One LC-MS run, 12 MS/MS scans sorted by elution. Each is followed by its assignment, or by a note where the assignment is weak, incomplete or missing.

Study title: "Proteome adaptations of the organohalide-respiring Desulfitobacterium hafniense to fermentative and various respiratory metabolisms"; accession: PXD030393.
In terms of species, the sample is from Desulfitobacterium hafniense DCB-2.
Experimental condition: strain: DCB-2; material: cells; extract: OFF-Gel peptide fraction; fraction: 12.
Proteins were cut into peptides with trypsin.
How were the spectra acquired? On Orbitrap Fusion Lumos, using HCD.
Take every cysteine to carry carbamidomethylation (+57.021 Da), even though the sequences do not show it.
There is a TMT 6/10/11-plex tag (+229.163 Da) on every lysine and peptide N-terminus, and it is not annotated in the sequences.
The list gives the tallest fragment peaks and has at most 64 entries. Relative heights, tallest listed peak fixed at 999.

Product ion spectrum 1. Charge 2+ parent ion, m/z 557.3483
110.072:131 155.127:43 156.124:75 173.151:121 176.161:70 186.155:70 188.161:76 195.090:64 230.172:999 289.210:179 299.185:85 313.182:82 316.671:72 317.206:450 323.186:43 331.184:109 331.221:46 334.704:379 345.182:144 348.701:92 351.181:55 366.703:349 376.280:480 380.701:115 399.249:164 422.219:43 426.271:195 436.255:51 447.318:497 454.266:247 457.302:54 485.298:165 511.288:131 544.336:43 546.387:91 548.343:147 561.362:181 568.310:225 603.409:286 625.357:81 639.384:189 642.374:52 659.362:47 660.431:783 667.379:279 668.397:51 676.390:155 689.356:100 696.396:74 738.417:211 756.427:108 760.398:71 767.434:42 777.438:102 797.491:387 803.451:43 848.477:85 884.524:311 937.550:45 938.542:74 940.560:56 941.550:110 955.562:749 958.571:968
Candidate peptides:
1) SHGGVAK | high
Interpreted peaks:
ion	m/z
cleaved tag	230.172
y5	660.431
y2	447.318
y1	376.280
b1	317.206
y6	797.491
y4	603.409
b5	667.379
b2	454.266
b4	568.310
b6	738.417
a2	426.271
a5	639.384
a1	289.210
y6^2+	399.249
precursor-18^2+	548.343
b3	511.288
immonium H	110.072
y3	546.387
internal HG	195.090
internal HGGV	351.181
b2-18	436.255

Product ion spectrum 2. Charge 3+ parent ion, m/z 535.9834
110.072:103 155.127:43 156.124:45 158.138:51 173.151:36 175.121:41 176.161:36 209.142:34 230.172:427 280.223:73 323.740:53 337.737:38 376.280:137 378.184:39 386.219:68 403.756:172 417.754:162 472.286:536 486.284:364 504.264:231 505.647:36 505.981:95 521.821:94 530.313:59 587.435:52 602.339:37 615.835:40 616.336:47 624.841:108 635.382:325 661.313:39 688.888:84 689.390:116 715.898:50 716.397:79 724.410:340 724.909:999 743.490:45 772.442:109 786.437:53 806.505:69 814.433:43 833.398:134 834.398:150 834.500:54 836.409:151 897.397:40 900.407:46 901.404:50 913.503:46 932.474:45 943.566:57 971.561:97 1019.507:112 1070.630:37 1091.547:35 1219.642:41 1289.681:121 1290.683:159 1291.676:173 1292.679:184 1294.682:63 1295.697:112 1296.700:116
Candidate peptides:
1) KSCHVCK | high
Interpreted peaks:
ion	m/z
cleaved tag	230.172
b4^2+	486.284
y3	635.382
b3^2+	417.754
y1	376.280
y6	1019.507
y4	772.442
immonium H	110.072
b4	971.561
a3	806.505
a4	943.566
b3	834.500
b1	587.435
b6^2+ isotope	616.336
y5	932.474
b6^2+	615.835
b2^2+	337.737
b5	1070.630

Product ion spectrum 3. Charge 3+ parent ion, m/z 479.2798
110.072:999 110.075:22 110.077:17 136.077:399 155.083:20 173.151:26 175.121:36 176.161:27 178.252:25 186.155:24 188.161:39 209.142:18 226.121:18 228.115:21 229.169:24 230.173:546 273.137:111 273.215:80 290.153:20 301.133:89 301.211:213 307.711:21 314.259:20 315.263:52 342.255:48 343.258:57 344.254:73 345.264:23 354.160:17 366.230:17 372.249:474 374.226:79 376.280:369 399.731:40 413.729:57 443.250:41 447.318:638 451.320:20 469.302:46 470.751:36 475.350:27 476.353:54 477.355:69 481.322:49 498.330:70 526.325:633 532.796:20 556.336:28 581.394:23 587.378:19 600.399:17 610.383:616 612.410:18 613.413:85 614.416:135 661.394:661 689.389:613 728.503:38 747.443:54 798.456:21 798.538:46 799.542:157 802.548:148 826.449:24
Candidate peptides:
1) AAPGYHYAK | high
Interpreted peaks:
ion	m/z
immonium H	110.072
a5	661.394
y2	447.318
b4	526.325
y3	610.383
b5	689.389
cleaved tag	230.173
b2	372.249
immonium Y	136.077
y1	376.280
b1	301.211
internal YH-28	273.137
internal YH	301.133
a1	273.215
y4^2+	374.226
a2	344.254
a4	498.330
b6^2+	413.729
y4	747.443
b3	469.302
b6	826.449
a6	798.456
y7^2+	532.796
internal PG	155.083
internal APG	226.121

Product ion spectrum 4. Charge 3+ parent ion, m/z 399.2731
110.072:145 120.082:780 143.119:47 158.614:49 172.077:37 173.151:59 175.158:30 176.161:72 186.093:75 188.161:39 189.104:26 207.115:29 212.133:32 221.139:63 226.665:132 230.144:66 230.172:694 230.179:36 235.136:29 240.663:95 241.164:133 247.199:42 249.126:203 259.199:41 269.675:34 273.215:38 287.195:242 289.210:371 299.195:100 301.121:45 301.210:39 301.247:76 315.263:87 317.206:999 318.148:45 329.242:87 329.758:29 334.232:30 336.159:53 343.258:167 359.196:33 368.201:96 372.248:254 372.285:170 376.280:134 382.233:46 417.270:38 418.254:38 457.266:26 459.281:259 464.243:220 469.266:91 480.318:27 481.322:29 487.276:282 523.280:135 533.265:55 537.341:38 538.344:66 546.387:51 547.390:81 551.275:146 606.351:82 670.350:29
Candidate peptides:
1) LHGLGIK | medium
Interpreted peaks:
ion	m/z
cleaved tag	230.172
b1	343.258
immonium H	110.072
y1	376.280
b2^2+	240.663
a1	315.263
y3	546.387
b3	537.341
b2	480.318

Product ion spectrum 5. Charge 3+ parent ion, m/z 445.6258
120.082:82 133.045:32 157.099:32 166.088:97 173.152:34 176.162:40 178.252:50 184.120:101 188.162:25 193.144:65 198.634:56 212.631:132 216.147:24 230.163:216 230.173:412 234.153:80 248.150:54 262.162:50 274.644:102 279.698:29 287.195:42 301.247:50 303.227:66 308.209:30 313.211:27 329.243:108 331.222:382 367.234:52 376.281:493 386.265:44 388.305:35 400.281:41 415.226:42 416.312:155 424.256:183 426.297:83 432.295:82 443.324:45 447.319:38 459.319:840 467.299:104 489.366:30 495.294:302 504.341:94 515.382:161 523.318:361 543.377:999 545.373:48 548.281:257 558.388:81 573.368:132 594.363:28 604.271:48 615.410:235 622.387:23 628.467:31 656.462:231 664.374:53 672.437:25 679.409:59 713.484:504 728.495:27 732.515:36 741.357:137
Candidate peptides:
1) TIVLGVM[Oxidation]K | high
Interpreted peaks:
ion	m/z
b3	543.377
y2-64	459.319
b5	713.484
y1	376.281
cleaved tag	230.173
b1	331.222
y2	523.318
y4-64	615.410
b4	656.462
y2-64^2+	230.163
a3	515.382
a2	416.312
b2-18	426.297
y3-64	558.388
a1	303.227
y4	679.409
y2^2+	262.162
internal GV	157.099
a4	628.467
y5-64	728.495
y3	622.387

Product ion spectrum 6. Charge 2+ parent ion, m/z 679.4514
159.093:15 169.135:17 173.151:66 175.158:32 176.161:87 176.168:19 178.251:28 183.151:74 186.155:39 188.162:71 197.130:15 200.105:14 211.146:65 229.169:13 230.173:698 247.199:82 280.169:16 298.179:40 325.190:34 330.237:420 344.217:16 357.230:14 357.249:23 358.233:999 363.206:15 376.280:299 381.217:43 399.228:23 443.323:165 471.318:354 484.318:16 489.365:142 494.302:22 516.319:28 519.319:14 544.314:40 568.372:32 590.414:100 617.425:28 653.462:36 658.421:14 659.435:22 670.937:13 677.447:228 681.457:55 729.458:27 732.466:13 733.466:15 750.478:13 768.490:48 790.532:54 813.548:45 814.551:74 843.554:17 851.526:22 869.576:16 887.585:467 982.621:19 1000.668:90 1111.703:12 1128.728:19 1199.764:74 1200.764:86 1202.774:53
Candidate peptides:
1) QLPISTLK | high
Interpreted peaks:
ion	m/z
b1	358.233
cleaved tag	230.173
y6	887.585
a1	330.237
b2	471.318
y1	376.280
y4	677.447
a2	443.323
y2	489.365
y3	590.414
y7	1000.668
internal LP-28	183.151
internal LP	211.146
b4	681.457
y5	790.532
b5	768.490
internal PIS	298.179
a4	653.462
b3	568.372
internal PIST	399.228
b6-18	851.526
y4-18	659.435
b7	982.621
internal PIS-18	280.169
y6-18	869.576
b5-18	750.478
precursor-17^2+	670.937

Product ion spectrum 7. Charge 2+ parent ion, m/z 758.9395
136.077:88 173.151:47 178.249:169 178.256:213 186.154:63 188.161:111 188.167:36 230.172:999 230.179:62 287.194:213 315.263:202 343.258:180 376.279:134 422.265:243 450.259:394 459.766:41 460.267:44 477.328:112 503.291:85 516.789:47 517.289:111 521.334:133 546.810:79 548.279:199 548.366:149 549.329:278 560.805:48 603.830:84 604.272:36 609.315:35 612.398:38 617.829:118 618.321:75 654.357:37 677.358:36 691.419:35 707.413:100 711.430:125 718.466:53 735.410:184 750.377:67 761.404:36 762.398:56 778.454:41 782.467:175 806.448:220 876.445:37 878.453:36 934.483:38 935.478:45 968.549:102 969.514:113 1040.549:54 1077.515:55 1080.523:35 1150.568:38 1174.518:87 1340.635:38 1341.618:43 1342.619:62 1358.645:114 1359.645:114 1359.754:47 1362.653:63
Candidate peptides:
1) GYVWAYATK | high
Interpreted peaks:
ion	m/z
cleaved tag	230.172
b2	450.259
b3	549.329
a2	422.265
b5	806.448
b1	287.194
b4	735.410
y5	782.467
y3	548.366
y1	376.279
a3	521.334
y4	711.430
b6	969.514
y2	477.328
y6	968.549
a4	707.413
immonium Y	136.077
b7	1040.549
a5	778.454

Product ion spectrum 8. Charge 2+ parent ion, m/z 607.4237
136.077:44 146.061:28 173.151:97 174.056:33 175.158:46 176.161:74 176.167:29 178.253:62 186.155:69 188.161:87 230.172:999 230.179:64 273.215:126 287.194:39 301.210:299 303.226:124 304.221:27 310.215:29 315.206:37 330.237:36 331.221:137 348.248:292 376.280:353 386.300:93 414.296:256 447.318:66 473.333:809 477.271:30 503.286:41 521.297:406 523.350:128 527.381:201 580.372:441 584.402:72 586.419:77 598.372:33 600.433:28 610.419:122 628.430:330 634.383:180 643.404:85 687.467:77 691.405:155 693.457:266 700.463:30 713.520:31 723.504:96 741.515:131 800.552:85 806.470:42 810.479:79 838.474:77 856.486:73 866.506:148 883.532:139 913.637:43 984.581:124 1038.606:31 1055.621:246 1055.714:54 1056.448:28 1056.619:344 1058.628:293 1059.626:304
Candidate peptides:
1) AILTIPK | high
Interpreted peaks:
ion	m/z
cleaved tag	230.172
y2	473.333
y1	376.280
b4	628.430
b1	301.210
b2	414.296
b3	527.381
b5	741.515
a1	273.215
b4-18	610.419
b5-18	723.504
a2	386.300
y5	800.552
y3	586.419
y4	687.467
y6	913.637
a5	713.520
a4	600.433

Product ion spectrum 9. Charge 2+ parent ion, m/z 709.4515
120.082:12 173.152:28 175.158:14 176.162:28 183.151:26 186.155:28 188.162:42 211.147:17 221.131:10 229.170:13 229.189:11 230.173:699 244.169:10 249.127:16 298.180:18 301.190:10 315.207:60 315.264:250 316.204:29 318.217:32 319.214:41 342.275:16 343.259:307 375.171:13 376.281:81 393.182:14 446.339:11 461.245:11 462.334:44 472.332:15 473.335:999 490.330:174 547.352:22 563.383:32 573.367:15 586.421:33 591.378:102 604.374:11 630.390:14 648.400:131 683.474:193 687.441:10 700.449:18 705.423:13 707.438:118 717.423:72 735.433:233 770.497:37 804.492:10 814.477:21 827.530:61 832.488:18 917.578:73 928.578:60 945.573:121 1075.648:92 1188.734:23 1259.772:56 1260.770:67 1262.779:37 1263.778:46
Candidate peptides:
1) IFTGSPLPK | high
Interpreted peaks:
ion	m/z
y2	473.335
cleaved tag	230.173
b1	343.259
a1	315.264
b5	735.433
y4	683.474
b2	490.330
b4	648.400
b7	945.573
a5	707.438
b3	591.378
y8	1075.648
y1	376.281
a7	917.578
b5-18	717.423
y6	827.530
y7	928.578
a2	462.334
y3	586.421
a3	563.383
internal PL-28	183.151
b6-18	814.477
b6	832.488
internal SPL	298.180
precursor-18^2+	700.449
internal PL	211.147
internal FT	249.127
b3-18	573.367
b4-18	630.390
internal FTGS	393.182
immonium F	120.082
a6	804.492
internal FT-28	221.131

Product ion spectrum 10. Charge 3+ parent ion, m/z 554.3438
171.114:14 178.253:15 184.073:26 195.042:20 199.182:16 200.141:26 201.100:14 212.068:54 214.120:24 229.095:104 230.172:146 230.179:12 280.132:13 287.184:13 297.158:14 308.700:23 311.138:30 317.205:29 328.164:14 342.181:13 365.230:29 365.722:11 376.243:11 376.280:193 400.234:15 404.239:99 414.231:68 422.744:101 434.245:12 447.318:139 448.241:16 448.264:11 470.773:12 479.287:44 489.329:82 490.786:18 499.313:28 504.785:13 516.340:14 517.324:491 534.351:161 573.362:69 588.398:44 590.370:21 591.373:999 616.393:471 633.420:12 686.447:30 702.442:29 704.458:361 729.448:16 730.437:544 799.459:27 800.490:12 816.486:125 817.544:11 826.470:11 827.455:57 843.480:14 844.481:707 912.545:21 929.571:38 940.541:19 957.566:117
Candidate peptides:
1) SSLVNNLIGSAK | high
Interpreted peaks:
ion	m/z
y4	591.373
b6	844.481
b5	730.437
b3	517.324
b4	616.393
y5	704.458
y1	376.280
y3	534.351
cleaved tag	230.172
y2	447.318
a6	816.486
b7	957.566
internal NN	229.095
b2	404.239
a3	489.329
y4-18	573.362
b6-17	827.455
a4	588.398
a7	929.571
y5-18	686.447
b1	317.205
a5	702.442
b3-18	499.313
internal VN	214.120
b7-17	940.541
internal VNN	328.164
y3-18	516.340
internal NN-28	201.100
internal IG	171.114
y4-18^2+	287.184
internal NNL	342.181
y6	817.544
a2	376.243
b6-18	826.470

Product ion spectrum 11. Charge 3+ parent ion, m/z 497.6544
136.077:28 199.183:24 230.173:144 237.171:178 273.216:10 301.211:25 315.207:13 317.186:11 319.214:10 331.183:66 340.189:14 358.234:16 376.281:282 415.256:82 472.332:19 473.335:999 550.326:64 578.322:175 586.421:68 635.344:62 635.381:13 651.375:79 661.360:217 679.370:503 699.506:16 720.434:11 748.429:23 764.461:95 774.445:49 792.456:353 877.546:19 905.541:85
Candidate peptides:
1) AGGYTLLLPK | high
Interpreted peaks:
ion	m/z
y2	473.335
b5	679.370
b6	792.456
y1	376.281
b5-18	661.360
y2^2+	237.171
b4	578.322
cleaved tag	230.173
a6	764.461
b7	905.541
b3	415.256
a5	651.375
y3	586.421
a4	550.326
b6-18	774.445
immonium Y	136.077
b1	301.211
a7	877.546
y4	699.506
b2	358.234
a1	273.216

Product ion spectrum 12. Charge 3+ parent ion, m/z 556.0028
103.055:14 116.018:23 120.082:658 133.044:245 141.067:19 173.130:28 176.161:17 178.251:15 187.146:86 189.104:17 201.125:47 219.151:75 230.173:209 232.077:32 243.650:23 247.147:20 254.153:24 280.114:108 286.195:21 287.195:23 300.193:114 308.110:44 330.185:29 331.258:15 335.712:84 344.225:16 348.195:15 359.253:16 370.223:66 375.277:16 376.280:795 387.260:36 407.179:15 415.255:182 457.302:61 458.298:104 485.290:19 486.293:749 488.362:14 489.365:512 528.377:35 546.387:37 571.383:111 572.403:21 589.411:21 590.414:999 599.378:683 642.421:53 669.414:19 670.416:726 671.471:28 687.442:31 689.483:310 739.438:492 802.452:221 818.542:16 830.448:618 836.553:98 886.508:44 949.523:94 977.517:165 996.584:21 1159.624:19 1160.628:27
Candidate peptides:
1) GQALACFVTLK | high
Interpreted peaks:
ion	m/z
y3	590.414
y1	376.280
b3	486.293
b5	670.416
b4	599.378
immonium F	120.082
b6	830.448
y2	489.365
y4	689.483
immonium C(cam)	133.044
a6	802.452
cleaved tag	230.173
b2	415.255
b7	977.517
a4	571.383
internal CF-28	280.114
a3	458.298
y5	836.553
a7	949.523
internal FV-28	219.151
a5	642.421
internal VT	201.125
internal CF	308.110
a2	387.260
internal AC	232.077
internal FVT-18	330.185
internal VT-28	173.130
y4-18	671.471
b9-18 isotope	1160.628
b1	287.195
y3-18	572.403
y6	996.584
internal FV	247.147
b9-18	1159.624
y5-18	818.542
y1-17	359.253
internal FVT	348.195
internal CFV	407.179